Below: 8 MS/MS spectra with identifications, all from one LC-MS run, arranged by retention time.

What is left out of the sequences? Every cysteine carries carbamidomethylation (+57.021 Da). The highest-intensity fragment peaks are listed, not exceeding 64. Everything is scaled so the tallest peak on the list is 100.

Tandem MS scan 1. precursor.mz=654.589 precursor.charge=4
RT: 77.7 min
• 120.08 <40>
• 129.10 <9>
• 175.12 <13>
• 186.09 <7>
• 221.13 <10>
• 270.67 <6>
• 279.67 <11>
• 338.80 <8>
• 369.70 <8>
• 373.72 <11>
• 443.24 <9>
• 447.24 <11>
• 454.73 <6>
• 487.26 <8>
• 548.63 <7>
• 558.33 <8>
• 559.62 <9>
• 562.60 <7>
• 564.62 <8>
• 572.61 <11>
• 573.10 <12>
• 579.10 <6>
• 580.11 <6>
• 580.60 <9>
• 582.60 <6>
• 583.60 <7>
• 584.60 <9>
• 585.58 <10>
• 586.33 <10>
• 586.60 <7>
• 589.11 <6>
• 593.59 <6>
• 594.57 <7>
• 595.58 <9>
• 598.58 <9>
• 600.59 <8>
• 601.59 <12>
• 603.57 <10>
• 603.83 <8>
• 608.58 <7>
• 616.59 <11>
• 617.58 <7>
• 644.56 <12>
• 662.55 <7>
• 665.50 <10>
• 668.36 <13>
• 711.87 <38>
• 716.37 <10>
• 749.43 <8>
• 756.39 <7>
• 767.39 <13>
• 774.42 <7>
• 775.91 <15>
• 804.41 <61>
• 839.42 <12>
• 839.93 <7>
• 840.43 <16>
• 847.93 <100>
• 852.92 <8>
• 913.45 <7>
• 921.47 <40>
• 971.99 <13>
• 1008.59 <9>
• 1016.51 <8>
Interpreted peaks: 175.12 (y1), 749.43 (y6), 603.83 (y10(2+)), 668.36 (y11(2+)), 711.87 (y12(2+)), 775.91 (y13(2+)), 804.41 (y14(2+)), 847.93 (y15(2+)), 971.99 (y17(2+)), 487.26 (b4), 586.33 (b5), 774.42 (b7), 767.39 (y13-NH3(2+)), 839.42 (y15-NH3(2+)), 186.09 (internal-GQ), 120.08 (imm F)
Possible identities:
- RKDSVSTFSGQSESVRDVQFSIR (very strong)
Matched intensity: 45%
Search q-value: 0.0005
Species: Homo sapiens

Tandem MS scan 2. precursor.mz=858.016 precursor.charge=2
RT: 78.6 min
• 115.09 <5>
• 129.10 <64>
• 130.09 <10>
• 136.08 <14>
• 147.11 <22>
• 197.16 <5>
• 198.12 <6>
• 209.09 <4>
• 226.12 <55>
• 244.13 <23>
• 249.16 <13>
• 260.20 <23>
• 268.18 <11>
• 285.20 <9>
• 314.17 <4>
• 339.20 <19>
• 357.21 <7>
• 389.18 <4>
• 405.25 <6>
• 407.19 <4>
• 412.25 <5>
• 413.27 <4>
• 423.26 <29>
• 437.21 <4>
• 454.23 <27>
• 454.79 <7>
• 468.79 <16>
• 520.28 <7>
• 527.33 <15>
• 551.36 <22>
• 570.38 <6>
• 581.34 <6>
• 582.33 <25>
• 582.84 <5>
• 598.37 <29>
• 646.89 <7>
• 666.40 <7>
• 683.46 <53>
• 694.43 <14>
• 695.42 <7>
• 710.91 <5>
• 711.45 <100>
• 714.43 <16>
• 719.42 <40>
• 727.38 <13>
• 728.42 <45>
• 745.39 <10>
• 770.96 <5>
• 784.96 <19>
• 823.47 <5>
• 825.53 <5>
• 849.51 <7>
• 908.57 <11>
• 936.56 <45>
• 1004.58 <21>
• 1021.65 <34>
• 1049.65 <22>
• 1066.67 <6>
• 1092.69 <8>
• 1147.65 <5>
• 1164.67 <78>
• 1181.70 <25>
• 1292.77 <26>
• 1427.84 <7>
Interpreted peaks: 147.11 (y1), 260.20 (y2), 423.26 (y3), 551.36 (y4), 1004.58 (y8), 285.20 (b2), 527.33 (b4), 598.37 (b5), 711.45 (b6), 936.56 (b8), 468.79 (b8(2+)), 1049.65 (b9), 1164.67 (b10), 582.84 (b10(2+)), 1292.77 (b11), 646.89 (b11(2+)), 728.42 (b12(2+)), 784.96 (b13(2+)), 129.10 (y1-H2O), 130.09 (y1-NH3), 405.25 (y3-H2O), 268.18 (b2-NH3), 581.34 (b5-NH3), 694.43 (b6-NH3), 1147.65 (b10-NH3), 719.42 (b12-H2O(2+)), 570.38 (a5), 683.46 (a6), 908.57 (a8), 1021.65 (a9), 849.51 (precursor-NH3(2+)), 198.12 (internal-PQ-CO), 226.12 (internal-PQ), 244.13 (internal-DK), 314.17 (internal-IEA), 339.20 (internal-IPQ), 357.21 (internal-IDK), 407.19 (internal-DKY), 454.23 (internal-PQID), 520.28 (internal-IDKY), 582.33 (internal-PQIDK), 745.39 (internal-PQIDKY), 136.08 (imm Y)
Possible identities:
- KRIEAIPQIDKYLK (very strong)
Matched intensity: 86%
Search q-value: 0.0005
Species: Schistosoma japonicum

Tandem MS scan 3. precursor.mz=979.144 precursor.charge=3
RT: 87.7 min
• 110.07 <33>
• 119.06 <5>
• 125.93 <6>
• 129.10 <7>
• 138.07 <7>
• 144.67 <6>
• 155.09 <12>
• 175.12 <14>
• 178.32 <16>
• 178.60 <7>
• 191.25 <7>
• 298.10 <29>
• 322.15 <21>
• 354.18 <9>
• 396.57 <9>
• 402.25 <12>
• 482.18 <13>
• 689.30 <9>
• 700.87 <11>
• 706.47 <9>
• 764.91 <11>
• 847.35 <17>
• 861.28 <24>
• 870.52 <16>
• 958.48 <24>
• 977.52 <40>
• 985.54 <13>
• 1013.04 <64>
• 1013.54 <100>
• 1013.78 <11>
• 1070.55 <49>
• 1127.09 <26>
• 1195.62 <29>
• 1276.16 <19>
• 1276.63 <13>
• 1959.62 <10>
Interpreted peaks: 175.12 (y1), 402.25 (y4), 870.52 (y9), 985.54 (y10), 700.87 (y13(2+)), 977.52 (y19(2+)), 1013.04 (y20(2+)), 1070.55 (y21(2+)), 1127.09 (y22(2+)), 1195.62 (y23(2+)), 322.15 (b3-CH4SO), 482.18 (b4-CH4SO), 847.35 (b7-CH4SO), 298.10 (internal-HC), 354.18 (internal-APAN), 110.07 (imm H), 1013.54 (y20(2+) isotope)
Possible identities:
- TM(+15.99)HCHLDAPANAISVCRDAAQVVVAGR (strong)
Matched intensity: 70%
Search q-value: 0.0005
Species: Homo sapiens

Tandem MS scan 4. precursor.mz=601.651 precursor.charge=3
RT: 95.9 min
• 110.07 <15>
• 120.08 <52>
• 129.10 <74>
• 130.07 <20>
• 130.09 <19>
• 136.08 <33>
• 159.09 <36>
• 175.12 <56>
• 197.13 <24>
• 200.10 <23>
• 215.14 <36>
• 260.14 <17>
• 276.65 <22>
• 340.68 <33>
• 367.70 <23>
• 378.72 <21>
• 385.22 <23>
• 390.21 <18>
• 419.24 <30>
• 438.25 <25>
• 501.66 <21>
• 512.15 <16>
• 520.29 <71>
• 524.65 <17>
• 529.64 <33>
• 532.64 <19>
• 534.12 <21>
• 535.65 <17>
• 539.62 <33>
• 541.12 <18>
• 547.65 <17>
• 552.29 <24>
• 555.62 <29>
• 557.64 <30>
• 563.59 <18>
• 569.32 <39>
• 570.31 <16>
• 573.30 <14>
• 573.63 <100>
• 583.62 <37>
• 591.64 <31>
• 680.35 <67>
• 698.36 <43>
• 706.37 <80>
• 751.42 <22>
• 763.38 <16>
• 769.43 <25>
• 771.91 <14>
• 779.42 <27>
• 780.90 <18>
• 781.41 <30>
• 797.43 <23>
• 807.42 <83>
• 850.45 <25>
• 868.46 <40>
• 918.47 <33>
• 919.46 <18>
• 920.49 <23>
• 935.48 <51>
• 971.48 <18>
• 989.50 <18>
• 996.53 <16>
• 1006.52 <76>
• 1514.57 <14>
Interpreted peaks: 175.12 (y1), 419.24 (y3), 520.29 (y4), 706.37 (y5), 807.42 (y6), 935.48 (y7), 1006.52 (y8), 780.90 (y13(2+)), 570.31 (b5), 698.36 (b6), 797.43 (b7), 868.46 (b8), 996.53 (b9), 918.47 (y7-NH3), 989.50 (y8-NH3), 771.91 (y13-H2O(2+)), 438.25 (b4-H2O), 552.29 (b5-H2O), 276.65 (b5-H2O(2+)), 680.35 (b6-H2O), 340.68 (b6-H2O(2+)), 779.42 (b7-H2O), 390.21 (b7-H2O(2+)), 850.45 (b8-H2O), 215.14 (a2), 200.10 (internal-AQ), 159.09 (imm W), 781.41 (y13(2+) isotope)
Possible identities:
- ELGRNQVAQTWTMLR (very strong)
Matched intensity: 52%
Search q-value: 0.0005
Species: Homo sapiens

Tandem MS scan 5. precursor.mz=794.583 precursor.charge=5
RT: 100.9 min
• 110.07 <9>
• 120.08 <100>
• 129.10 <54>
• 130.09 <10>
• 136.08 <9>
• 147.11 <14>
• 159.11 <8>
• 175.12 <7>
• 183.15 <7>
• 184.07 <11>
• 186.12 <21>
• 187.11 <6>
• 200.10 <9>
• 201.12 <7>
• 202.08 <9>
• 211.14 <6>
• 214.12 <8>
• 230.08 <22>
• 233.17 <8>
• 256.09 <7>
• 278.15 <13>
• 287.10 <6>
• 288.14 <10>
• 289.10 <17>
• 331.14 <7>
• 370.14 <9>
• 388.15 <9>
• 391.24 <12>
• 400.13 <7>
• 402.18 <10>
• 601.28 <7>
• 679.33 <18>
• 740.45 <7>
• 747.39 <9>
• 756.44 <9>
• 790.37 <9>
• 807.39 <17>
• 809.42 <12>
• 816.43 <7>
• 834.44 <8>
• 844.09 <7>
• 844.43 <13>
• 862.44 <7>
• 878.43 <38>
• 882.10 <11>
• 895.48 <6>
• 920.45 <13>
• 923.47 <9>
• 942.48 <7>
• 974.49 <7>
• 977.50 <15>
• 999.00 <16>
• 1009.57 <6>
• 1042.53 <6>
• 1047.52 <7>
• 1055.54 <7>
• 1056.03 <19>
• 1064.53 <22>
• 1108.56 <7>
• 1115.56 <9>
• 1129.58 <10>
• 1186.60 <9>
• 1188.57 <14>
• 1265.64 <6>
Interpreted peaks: 147.11 (y1), 278.15 (y2), 391.24 (y3), 679.33 (y5), 807.39 (y6), 878.43 (y7), 977.50 (y8), 1064.53 (y9), 230.08 (b2), 287.10 (b3), 388.15 (b4), 1265.64 (b22(2+)), 844.09 (b22(3+)), 882.10 (b23(3+)), 129.10 (y1-H2O), 130.09 (y1-NH3), 790.37 (y6-NH3), 1047.52 (y9-NH3), 370.14 (b4-H2O), 202.08 (a2), 159.11 (internal-SV-CO), 183.15 (internal-PL-CO), 187.11 (internal-SV), 200.10 (internal-AQ), 211.14 (internal-PL), 289.10 (internal-QC), 402.18 (internal-CQL), 120.08 (imm F), 136.08 (imm Y), 844.43 (b22(3+) isotope)
Possible identities:
- NDGTFIGYKERPQDVDQREAPLNNFSVAQCQLMK (strong)
Matched intensity: 61%
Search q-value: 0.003
Species: Homo sapiens

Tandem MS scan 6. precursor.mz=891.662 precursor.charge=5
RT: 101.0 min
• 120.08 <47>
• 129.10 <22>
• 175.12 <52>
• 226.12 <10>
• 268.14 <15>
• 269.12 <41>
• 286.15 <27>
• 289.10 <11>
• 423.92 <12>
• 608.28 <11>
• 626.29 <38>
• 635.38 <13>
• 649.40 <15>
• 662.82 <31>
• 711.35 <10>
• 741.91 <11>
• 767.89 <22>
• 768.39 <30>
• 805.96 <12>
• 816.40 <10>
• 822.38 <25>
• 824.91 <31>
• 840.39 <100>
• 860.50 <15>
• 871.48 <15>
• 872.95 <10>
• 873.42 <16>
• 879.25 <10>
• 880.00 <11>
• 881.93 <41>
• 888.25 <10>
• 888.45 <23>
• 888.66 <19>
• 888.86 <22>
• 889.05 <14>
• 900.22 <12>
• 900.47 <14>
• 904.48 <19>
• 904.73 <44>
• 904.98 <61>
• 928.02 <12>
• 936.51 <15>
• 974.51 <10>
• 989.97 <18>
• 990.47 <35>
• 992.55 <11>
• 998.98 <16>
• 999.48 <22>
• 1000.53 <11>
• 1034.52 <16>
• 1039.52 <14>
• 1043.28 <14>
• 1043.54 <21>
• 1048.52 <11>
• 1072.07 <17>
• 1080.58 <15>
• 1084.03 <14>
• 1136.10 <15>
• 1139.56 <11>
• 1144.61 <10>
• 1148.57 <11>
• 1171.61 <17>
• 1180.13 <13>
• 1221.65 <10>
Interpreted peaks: 175.12 (y1), 649.40 (y5), 860.50 (y7), 635.38 (y10(2+)), 423.92 (y10(3+)), 880.00 (y14(2+)), 1080.58 (y17(2+)), 1144.61 (y18(2+)), 1180.13 (y19(2+)), 286.15 (b2), 626.29 (b5), 840.39 (b7), 662.82 (b11(2+)), 711.35 (b12(2+)), 767.89 (b13(2+)), 824.91 (b14(2+)), 881.93 (b15(2+)), 998.98 (b17(2+)), 1048.52 (b18(2+)), 1084.03 (b19(2+)), 741.91 (y12-NH3(2+)), 805.96 (y13-NH3(2+)), 871.48 (y14-NH3(2+)), 928.02 (y15-NH3(2+)), 1072.07 (y17-NH3(2+)), 1136.10 (y18-NH3(2+)), 1171.61 (y19-NH3(2+)), 268.14 (b2-H2O), 269.12 (b2-NH3), 608.28 (b5-H2O), 822.38 (b7-H2O), 816.40 (b14-NH3(2+)), 873.42 (b15-NH3(2+)), 989.97 (b17-H2O(2+)), 990.47 (b17-NH3(2+)), 1039.52 (b18-H2O(2+)), 1139.56 (b20-NH3(2+)), 888.25 (precursor-NH3(5+)), 226.12 (internal-PQ), 289.10 (internal-QC), 120.08 (imm F), 768.39 (b13(2+) isotope), 888.45 (precursor-NH3(5+) isotope), 888.66 (precursor-NH3(5+) 2nd isotope), 888.86 (precursor-NH3(5+) 3rd isotope), 999.48 (b17(2+) isotope)
Possible identities:
- ERPQDVDQREAPLNNFSVAQCQLMKTERPRPNTFIIR (strong)
Matched intensity: 75%
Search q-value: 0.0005
Species: Homo sapiens

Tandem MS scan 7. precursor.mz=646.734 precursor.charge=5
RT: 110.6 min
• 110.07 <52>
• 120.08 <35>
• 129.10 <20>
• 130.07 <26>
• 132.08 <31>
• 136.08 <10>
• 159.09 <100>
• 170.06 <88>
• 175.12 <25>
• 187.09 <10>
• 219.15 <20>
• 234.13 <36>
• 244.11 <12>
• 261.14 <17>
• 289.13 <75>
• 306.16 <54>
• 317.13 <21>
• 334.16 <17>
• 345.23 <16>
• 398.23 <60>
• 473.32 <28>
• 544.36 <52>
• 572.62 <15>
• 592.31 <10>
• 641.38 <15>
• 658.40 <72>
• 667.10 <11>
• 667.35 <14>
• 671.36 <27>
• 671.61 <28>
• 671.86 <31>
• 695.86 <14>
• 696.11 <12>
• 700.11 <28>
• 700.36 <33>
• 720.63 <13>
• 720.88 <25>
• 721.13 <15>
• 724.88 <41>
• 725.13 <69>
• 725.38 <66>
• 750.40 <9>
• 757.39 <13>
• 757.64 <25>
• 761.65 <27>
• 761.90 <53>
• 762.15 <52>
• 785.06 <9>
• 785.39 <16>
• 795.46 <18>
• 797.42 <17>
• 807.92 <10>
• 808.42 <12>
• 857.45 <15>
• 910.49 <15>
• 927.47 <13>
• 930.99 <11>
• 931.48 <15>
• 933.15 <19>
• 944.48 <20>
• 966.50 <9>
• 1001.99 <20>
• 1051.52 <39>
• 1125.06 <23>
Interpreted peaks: 175.12 (y1), 345.23 (y3), 473.32 (y4), 544.36 (y5), 658.40 (y6), 795.46 (y7), 398.23 (y7(2+)), 910.49 (y8), 592.31 (y10(2+)), 797.42 (y14(2+)), 933.15 (y25(3+)), 334.16 (b2), 641.38 (y6-NH3), 930.99 (y17-NH3(2+)), 306.16 (a2), 110.07 (imm H), 120.08 (imm F), 136.08 (imm Y), 159.09 (imm W), 931.48 (y17-NH3(2+) isotope)
Possible identities:
- WFVDTAERYALAGRPLAELCDHNAKVAR (strong)
Matched intensity: 36%
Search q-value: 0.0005
Species: Homo sapiens

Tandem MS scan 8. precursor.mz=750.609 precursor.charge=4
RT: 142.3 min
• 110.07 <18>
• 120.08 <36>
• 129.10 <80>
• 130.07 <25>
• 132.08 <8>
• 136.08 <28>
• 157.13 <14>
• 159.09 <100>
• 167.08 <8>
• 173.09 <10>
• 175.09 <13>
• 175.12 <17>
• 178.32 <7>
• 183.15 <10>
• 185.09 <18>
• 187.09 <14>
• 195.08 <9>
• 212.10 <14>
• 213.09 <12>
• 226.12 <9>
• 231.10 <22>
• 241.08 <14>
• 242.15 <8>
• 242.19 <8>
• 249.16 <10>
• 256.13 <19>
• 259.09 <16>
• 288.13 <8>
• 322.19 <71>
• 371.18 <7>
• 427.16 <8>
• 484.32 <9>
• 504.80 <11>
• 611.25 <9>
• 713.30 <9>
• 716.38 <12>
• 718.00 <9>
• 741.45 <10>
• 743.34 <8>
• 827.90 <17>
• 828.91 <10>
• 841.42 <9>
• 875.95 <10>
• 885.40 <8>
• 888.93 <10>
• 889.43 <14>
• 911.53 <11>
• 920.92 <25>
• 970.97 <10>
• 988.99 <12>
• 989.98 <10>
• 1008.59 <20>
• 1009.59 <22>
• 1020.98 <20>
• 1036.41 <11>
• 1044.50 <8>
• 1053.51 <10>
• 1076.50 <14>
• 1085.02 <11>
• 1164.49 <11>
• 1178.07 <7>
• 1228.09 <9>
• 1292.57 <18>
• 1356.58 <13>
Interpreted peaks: 175.12 (y1), 322.19 (y2), 713.30 (y5), 1356.58 (y10), 827.90 (y13(2+)), 885.40 (y14(2+)), 920.92 (y15(2+)), 1020.98 (y17(2+)), 1085.02 (y18(2+)), 259.09 (b2), 1164.49 (y9-CH4SO), 1292.57 (y10-CH4SO), 888.93 (y15-CH4SO(2+)), 1076.50 (y18-NH3(2+)), 241.08 (b2-H2O), 427.16 (b3-H2O), 231.10 (a2), 120.08 (imm F), 159.09 (imm W), 889.43 (y15-CH4SO(2+) isotope)
Possible identities:
- EEWTTAIQTVADGLKKQEEEEM(+15.99)DFR (strong)
Matched intensity: 44%
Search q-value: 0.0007
Species: Homo sapiens

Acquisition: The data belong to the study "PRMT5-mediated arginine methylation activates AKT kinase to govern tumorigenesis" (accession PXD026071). Sample: Homo sapiens. HA-AKT1 immunoprecipitated from transfected HEK293T cells, SDS-PAGE band excised, trypsin digested; EASY nLC 1200, C18 50 cm column, 180 min gradient; Orbitrap Fusion Lumos DDA with HCD; MaxQuant search. Sample details: strain: HEK293T; material: cells; genotype: HA-AKT1 overexpression; time: 48 h post transfection; extract: HA immunoprecipitation, AKT1 gel band. Proteins were digested with trypsin. Fragmentation: HCD; instrument: Orbitrap Fusion Lumos.